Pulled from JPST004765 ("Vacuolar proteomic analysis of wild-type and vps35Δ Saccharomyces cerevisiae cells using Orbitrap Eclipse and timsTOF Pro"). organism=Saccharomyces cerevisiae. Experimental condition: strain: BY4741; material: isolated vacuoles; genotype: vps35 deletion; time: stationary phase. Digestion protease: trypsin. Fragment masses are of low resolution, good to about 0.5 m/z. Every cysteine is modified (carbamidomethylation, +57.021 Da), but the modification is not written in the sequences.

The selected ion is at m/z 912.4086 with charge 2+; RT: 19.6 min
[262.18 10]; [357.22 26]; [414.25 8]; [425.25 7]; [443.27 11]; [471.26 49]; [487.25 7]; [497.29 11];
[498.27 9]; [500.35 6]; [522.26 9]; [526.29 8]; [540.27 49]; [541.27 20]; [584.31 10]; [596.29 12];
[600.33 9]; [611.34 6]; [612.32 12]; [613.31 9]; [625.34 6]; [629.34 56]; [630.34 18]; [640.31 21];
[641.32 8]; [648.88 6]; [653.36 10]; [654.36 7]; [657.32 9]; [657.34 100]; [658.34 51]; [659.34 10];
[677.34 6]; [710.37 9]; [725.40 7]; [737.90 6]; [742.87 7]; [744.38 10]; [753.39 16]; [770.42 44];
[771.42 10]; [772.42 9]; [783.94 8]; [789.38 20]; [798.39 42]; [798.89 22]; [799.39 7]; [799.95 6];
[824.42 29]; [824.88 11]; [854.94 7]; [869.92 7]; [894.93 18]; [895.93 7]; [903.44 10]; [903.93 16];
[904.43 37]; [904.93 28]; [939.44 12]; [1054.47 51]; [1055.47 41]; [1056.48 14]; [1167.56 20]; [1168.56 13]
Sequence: DLQNWLN(deam)DNGIDYDK - 0.95
PTMs: deamidation on N7
Elemental formula: C79H114N20O30
Monoisotopic mass: 1822.8010 Da
Mass error: +0.9 ppm
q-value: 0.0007
Protein: Meiotic sister chromatid recombination protein 1 (MSC1, Q03104)
Protein's organism: Saccharomyces cerevisiae
Order taken from the database: D14-K15
Peak identities:
262.18  y(2)
425.25  y(3)
540.27  y(4)
653.36  y(5)
710.37  y(6)
824.42  y(7)
939.44  y(8)
1054.47  y(9)
1167.56  y(10)
584.31  y(10) 2+
677.34  y(11) 2+
798.39  y(13) 2+
854.94  y(14) 2+
357.22  b(3)
471.26  b(4)
657.34  b(5)
770.42  b(6)
522.26  y(4)-H2O
725.40  y(12)-H2O 2+
640.31  b(5)-NH3
753.39  b(6)-NH3
443.27  a(4)
629.34  a(5)
903.44  parent-H2O 2+
541.27  y(4) iso1
641.32  b(5)-NH3 iso1
658.34  b(5) iso1
771.42  b(6) iso1
1055.47  y(9) iso1
1168.56  y(10) iso1